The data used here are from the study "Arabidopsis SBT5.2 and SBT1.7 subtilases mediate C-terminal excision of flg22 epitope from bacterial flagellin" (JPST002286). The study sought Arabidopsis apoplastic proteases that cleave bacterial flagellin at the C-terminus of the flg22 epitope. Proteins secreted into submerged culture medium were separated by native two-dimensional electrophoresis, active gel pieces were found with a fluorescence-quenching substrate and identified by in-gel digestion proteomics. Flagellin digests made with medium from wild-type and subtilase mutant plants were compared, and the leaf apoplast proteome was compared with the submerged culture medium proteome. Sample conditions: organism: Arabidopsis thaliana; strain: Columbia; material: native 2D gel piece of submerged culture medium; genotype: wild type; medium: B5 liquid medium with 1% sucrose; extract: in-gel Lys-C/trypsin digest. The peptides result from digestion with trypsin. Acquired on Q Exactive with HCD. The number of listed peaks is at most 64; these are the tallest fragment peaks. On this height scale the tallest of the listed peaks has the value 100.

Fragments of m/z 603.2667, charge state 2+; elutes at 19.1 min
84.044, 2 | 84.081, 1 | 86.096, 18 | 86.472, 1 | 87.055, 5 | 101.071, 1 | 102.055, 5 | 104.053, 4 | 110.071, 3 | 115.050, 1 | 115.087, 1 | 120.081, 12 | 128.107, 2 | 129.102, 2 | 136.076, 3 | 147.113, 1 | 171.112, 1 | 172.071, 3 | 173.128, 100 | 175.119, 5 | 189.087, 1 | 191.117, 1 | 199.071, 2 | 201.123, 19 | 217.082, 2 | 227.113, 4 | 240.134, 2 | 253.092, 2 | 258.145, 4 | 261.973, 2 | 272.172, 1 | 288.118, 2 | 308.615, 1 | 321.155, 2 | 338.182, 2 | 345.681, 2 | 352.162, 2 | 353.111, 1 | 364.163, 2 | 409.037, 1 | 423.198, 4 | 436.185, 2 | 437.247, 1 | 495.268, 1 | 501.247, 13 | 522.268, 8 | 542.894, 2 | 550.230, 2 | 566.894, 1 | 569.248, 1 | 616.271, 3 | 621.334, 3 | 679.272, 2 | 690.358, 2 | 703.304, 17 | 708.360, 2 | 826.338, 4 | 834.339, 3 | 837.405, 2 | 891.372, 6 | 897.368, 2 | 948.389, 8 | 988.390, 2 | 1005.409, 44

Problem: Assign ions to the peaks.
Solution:
86.096	imm(L/I)
87.055	int GG-CO
104.053	imm(M)
115.050	int GG
136.076	imm(Y)
171.112	int LG
172.071	int GGG
173.128	a2
175.119	y1
201.123	b2
240.134	b3-H2O
258.145	b3
321.155	y2-NH3
338.182	y2
501.247	y3
616.271	y4
703.304	y5
834.339	y6
891.372	y7
948.389	y8
988.390	y9-NH3
1005.409	y9

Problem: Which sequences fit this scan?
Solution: SLGGGMSDYYR (0.99)

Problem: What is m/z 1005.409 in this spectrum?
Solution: The annotation at m/z 1005.409 is y9, which stands for the last 9 residues (GGGMSDYYR), charge 1+.

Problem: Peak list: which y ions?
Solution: y1, y2, y3, y4, y5, y6, y7, y8 and y9.